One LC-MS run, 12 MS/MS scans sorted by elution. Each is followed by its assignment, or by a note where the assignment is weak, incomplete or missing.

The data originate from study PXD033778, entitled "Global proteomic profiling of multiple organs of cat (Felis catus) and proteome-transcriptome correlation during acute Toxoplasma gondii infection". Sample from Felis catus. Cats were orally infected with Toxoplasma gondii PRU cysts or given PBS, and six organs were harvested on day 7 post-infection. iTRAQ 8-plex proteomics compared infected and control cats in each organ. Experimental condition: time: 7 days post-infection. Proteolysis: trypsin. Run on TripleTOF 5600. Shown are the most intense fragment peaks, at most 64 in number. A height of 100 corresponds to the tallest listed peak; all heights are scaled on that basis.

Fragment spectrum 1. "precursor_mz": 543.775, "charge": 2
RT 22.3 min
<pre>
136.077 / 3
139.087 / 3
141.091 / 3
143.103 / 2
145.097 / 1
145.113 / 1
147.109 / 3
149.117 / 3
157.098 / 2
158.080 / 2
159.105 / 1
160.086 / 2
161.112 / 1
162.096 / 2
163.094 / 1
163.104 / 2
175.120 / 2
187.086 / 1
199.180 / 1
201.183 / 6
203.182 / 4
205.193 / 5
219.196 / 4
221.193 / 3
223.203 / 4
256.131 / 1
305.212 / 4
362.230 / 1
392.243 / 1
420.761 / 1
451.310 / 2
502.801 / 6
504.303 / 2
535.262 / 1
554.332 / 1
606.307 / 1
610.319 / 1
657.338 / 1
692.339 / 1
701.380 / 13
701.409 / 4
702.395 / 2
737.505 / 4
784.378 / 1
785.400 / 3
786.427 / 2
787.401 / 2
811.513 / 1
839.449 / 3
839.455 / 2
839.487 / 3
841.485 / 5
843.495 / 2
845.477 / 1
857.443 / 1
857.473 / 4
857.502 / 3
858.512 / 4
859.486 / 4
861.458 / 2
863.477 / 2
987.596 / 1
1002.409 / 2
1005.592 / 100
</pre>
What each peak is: nothing assigned
Candidate: not identified

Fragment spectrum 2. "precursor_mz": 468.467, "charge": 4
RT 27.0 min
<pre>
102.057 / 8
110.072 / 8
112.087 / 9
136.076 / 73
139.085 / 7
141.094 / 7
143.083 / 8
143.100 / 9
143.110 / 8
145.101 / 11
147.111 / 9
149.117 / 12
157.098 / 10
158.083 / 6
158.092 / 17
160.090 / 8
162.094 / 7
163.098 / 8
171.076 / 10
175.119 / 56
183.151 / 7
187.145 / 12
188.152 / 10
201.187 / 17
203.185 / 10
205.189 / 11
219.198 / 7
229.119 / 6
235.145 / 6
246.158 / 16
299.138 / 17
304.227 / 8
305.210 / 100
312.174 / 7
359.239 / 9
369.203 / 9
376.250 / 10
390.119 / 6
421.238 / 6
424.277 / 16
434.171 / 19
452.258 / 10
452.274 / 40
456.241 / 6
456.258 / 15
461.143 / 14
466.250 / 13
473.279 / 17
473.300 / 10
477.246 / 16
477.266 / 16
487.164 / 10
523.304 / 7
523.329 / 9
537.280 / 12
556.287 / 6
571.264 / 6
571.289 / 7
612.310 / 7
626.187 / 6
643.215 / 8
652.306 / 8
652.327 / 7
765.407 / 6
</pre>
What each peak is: whole tag 305.210, y1 175.119, y1-NH3 158.092, y2 246.158, b2 477.266, imm R-NH3 112.087, imm E 102.057
Candidate: [iTRAQ8plex]-DGAWC[Carbamidomethyl]GRAEC[Carbamidomethyl]GTAR
Estimated confidence: outside chance

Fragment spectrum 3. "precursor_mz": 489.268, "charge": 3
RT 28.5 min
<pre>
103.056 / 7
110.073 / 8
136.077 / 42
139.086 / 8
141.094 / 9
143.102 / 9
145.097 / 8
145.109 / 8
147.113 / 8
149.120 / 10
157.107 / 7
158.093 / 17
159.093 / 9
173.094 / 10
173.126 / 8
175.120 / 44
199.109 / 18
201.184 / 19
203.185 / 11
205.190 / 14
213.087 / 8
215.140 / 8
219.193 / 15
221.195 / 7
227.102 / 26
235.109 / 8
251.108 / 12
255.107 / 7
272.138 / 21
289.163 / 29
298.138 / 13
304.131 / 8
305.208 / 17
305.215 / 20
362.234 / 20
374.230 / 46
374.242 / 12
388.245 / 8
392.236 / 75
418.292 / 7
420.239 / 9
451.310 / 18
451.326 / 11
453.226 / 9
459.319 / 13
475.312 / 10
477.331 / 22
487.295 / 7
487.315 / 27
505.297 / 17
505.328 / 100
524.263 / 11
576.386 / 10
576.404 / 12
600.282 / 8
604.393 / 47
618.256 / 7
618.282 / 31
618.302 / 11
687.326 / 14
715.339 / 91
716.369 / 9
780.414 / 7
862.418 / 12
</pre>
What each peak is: b2 505.328, y6 715.339, b3 604.393, y1 175.120, y5 618.282, y2 289.163, b2-H2O 487.315, a2 477.331, y2-NH3 272.138, whole tag 305.215, y1-NH3 158.093, PEA internal 298.138, y7 862.418, a3 576.404, y5-H2O 600.282, y1-H2O 157.107
Candidate: [iTRAQ8plex]-SLVFPEAENR
Estimated confidence: probable

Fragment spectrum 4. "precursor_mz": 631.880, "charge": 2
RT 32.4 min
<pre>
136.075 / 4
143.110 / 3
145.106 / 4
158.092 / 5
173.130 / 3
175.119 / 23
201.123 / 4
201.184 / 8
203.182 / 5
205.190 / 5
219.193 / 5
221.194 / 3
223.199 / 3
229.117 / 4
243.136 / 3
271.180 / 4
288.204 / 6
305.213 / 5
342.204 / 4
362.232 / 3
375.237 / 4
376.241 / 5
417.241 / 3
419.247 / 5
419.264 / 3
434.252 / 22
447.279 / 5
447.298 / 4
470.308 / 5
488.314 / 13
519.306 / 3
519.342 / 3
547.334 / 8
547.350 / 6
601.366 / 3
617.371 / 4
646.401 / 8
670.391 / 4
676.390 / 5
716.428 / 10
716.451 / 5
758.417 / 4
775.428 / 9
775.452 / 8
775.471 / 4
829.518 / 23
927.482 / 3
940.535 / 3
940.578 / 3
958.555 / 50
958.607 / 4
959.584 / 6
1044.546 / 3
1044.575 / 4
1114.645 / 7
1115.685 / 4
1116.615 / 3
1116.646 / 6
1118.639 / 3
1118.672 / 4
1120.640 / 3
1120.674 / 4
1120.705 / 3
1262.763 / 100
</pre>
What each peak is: prec 1262.763, y1 175.119, y7 829.518, b1 434.252, y4 488.314, y6 716.428, b3 646.401, b2 547.334, b4 775.452, y2 288.204, y4-H2O 470.308, y1-NH3 158.092, whole tag 305.213, IVE internal 342.204, y5 617.371, y2-NH3 271.180, y3 375.237, a2 519.342
Candidate: [iTRAQ8plex]-EIVEISLR
Estimated confidence: probable

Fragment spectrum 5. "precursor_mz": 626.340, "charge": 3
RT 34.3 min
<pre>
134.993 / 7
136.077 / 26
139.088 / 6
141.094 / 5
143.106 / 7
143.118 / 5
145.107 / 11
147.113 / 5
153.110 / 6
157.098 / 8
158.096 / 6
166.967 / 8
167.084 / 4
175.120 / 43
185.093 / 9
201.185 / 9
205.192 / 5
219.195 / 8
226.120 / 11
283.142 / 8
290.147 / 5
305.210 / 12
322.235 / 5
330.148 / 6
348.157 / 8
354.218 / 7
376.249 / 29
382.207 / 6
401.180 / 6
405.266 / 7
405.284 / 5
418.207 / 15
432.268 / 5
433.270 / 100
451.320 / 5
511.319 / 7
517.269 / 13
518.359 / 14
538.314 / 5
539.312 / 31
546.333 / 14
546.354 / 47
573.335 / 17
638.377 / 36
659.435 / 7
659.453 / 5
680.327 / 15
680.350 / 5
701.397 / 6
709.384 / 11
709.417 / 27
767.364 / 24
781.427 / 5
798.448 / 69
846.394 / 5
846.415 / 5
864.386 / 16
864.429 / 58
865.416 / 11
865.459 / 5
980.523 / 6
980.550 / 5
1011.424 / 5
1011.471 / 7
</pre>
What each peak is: nothing assigned
Candidate: none found

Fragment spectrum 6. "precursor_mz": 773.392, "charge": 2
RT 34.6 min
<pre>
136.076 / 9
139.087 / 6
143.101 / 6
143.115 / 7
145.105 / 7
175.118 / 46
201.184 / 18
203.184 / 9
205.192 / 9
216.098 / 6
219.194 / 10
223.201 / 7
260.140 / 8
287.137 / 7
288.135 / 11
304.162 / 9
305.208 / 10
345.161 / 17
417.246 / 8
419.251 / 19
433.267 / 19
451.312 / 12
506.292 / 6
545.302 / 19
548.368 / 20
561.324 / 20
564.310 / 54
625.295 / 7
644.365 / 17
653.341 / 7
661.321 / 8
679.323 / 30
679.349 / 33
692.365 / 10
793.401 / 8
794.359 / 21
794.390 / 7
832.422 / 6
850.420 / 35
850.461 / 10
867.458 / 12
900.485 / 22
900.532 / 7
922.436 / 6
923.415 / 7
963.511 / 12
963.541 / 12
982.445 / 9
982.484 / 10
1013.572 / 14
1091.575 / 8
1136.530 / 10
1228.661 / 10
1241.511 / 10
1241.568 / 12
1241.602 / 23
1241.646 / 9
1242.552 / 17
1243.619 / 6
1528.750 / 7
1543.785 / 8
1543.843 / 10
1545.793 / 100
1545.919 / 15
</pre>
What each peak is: nothing assigned
Candidate: unknown

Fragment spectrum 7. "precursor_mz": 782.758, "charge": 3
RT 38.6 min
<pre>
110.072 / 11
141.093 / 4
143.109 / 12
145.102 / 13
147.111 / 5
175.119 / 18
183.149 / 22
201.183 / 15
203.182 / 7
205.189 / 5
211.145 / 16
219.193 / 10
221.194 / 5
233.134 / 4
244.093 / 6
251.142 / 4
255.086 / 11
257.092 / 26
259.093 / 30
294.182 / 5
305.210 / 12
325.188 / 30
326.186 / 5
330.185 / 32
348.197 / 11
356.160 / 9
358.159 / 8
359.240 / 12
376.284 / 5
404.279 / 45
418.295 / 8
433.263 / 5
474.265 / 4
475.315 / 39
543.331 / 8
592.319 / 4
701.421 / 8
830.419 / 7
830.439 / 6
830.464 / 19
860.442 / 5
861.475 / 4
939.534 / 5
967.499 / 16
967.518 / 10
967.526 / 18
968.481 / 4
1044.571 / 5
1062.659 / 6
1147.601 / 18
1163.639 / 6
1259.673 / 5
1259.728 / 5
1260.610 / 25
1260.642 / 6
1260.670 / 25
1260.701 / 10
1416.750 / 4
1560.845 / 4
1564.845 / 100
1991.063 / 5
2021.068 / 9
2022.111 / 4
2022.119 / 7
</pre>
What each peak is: b2 475.315, y10 1260.670, y9 1147.601, y1 175.119, whole tag 305.210, imm H 110.072, y7-NH3 830.439, b6 939.534, y4 474.265
Candidate: [iTRAQ8plex]-GLGLMYFIHYYLPEGLR
Estimated confidence: uncertain
Lower-ranked matches: [iTRAQ8plex]-IRALGSQYQNRVQDTHR (outside chance)
More than one peptide fits the precursor and some of the fragments.

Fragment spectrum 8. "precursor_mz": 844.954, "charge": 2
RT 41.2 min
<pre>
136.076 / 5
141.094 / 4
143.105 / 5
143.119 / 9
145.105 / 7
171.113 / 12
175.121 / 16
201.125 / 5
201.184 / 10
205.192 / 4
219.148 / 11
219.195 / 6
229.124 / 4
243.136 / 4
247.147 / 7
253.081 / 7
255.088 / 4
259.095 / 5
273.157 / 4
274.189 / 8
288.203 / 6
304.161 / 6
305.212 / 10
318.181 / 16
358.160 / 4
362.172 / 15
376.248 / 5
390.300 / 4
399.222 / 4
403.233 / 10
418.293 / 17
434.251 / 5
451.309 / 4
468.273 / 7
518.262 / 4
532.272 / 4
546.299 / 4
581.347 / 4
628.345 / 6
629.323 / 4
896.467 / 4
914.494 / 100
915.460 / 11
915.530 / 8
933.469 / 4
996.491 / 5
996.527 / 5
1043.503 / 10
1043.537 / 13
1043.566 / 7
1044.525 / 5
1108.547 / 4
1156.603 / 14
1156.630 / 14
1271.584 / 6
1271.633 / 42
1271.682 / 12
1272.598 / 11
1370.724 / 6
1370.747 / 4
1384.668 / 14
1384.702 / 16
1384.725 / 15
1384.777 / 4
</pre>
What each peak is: nothing assigned
Candidate: unassigned

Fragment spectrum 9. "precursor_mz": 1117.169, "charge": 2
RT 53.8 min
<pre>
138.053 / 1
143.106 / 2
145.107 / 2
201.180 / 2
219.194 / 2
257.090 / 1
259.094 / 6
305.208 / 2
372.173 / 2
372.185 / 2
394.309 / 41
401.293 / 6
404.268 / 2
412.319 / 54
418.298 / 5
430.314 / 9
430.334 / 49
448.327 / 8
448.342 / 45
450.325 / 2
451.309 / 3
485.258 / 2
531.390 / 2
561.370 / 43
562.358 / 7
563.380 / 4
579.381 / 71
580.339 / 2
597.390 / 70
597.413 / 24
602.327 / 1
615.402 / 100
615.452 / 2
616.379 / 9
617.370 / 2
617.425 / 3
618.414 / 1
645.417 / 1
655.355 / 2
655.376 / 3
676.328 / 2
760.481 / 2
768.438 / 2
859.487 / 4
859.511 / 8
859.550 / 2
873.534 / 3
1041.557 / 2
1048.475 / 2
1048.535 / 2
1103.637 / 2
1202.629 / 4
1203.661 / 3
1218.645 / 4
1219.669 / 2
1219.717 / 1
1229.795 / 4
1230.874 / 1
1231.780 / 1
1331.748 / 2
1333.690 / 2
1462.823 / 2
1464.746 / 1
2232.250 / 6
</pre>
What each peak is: nothing assigned
Candidate: none found

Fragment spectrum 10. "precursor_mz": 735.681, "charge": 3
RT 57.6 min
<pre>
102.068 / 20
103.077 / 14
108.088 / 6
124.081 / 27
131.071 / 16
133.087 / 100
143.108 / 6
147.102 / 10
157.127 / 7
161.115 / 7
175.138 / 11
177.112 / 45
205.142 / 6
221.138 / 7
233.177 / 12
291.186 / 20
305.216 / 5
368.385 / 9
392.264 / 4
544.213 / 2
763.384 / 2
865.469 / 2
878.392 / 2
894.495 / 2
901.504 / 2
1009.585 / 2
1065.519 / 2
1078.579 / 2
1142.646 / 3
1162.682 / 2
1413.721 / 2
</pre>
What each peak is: nothing assigned
Candidate: unknown

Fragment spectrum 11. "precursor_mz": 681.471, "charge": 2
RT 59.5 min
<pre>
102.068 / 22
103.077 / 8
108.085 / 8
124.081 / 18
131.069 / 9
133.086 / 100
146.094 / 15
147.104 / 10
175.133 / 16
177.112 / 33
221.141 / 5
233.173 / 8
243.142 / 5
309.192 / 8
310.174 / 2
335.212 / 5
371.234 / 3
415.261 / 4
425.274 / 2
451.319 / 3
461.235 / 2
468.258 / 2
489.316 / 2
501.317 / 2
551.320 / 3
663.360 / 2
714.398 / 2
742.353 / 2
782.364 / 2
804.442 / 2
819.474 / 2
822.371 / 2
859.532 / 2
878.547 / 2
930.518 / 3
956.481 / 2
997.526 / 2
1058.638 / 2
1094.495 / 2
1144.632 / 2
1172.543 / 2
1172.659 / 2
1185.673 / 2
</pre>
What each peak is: nothing assigned
Candidate: no confident match

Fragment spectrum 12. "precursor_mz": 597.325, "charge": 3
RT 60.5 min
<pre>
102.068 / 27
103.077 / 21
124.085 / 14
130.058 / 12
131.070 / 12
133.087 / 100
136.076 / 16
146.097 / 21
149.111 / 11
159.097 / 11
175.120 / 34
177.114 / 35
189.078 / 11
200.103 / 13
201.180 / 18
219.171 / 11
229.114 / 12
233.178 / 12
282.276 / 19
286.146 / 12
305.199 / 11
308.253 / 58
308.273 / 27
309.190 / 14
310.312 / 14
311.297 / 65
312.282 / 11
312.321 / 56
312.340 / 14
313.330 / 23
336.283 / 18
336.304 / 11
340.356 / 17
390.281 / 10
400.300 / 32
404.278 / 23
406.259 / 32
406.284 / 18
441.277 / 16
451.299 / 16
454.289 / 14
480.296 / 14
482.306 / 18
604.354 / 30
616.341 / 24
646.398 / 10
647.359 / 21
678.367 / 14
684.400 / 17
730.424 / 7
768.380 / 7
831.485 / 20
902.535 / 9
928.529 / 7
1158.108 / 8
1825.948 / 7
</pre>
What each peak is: nothing assigned
Candidate: no confident match